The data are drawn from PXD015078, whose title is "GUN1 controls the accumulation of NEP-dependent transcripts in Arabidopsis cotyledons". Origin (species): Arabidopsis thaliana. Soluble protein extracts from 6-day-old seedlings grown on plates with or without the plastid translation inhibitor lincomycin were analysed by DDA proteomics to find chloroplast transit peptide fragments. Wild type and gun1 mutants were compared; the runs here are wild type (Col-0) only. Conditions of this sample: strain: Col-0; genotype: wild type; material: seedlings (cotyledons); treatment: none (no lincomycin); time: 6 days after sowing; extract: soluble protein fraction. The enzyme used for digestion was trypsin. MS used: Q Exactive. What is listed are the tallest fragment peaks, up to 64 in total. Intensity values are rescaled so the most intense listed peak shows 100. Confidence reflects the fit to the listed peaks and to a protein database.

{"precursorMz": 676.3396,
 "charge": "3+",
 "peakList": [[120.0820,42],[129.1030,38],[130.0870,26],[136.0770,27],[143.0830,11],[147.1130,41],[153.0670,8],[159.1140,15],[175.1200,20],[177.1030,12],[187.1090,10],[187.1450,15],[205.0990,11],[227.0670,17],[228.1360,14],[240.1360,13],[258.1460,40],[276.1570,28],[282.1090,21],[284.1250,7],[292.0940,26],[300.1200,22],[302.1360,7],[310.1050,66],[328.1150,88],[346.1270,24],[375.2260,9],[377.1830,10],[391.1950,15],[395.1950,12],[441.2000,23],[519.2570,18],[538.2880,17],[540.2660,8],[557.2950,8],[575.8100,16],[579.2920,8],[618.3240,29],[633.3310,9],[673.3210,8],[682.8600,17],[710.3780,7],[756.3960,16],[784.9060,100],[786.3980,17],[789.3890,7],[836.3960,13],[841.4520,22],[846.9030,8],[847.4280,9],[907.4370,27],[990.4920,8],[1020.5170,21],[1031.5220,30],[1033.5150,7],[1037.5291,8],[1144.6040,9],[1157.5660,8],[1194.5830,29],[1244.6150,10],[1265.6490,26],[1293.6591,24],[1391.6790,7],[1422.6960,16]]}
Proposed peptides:
#1 [+27.9949]-ESTLGFVDLLRDDYVEK, 0.75
#2 ES[+27.9949]TLGFVDLLRDDYVEK, 0.15
Positional isomers that this scan does not fully resolve.
From protein: Ribulose bisphosphate carboxylase large chain (rbcL, O03042); Position in protein: 340-356; Organism: Arabidopsis thaliana
Fragment assignments (best match):
147.1130 → y1
276.1570 → y2
375.2260 → y3
538.2880 → y4
1037.5291 → y8
575.8100 → y9^2
1265.6490 → y10
633.3310 → y10^2
682.8600 → y11^2
756.3960 → y12^2
784.9060 → y13^2
841.4520 → y14^2
346.1270 → b3
990.4920 → b9
129.1030 → y1-H2O
130.0870 → y1-NH3
258.1460 → y2-H2O
907.4370 → y7-NH3
1020.5170 → y8-NH3
227.0670 → b2-H2O
328.1150 → b3-H2O
441.2000 → b4-H2O
177.1030 → int(GF-CO)
205.0990 → int(GF)
120.0820 → immonium F
136.0770 → immonium Y